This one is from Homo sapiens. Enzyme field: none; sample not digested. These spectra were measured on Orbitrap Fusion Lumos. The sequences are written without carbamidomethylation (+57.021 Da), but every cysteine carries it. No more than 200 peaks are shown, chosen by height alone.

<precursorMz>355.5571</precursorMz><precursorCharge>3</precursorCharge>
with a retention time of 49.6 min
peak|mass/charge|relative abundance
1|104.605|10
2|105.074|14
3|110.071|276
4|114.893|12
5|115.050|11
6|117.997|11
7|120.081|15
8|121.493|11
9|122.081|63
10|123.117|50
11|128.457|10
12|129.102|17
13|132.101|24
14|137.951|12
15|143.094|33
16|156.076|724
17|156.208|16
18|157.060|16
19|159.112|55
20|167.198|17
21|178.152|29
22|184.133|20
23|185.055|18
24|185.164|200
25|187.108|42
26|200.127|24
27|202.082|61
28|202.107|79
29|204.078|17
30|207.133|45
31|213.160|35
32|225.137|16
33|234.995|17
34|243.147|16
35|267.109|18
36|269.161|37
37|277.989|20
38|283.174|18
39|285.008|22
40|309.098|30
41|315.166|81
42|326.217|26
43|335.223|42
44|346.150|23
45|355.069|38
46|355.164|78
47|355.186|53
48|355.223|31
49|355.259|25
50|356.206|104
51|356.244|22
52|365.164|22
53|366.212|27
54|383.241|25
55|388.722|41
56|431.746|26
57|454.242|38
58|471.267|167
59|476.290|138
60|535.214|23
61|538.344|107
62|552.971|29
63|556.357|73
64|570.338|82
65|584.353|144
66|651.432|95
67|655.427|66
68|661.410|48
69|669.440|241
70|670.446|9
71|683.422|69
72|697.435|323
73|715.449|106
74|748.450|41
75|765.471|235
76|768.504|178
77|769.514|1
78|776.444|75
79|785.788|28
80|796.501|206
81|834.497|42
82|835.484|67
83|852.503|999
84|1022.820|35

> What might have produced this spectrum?
#1 IVSNIRLLH | firm, 99%

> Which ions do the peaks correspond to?
110.071 -> imm H; 156.076 -> y1; 159.112 -> internal-VS-CO; 185.164 -> a2; 187.108 -> internal-VS; 202.082 -> internal-SN; 213.160 -> b2; 269.161 -> y2; 315.166 -> internal-SNI; 326.217 -> y5^2; 383.241 -> y6^2; 471.267 -> internal-SNIR; 476.290 -> y8^2; 538.344 -> y4; 651.432 -> y5; 655.427 -> a6; 683.422 -> b6; 748.450 -> y6-NH3; 765.471 -> y6; 768.504 -> a7; 796.501 -> b7; 834.497 -> y7-H2O; 835.484 -> y7-NH3; 852.503 -> y7

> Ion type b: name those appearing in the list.
b2, b6 and b7.

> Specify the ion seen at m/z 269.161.
m/z 269.161 represents y2, namely the last 2 residues (LH), charge 1+.

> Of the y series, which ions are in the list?
y1, y2, y4, y5, y6, y7 and y8.

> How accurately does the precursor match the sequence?
Theoretical m/z = 355.5573, thus error = -0.7 ppm.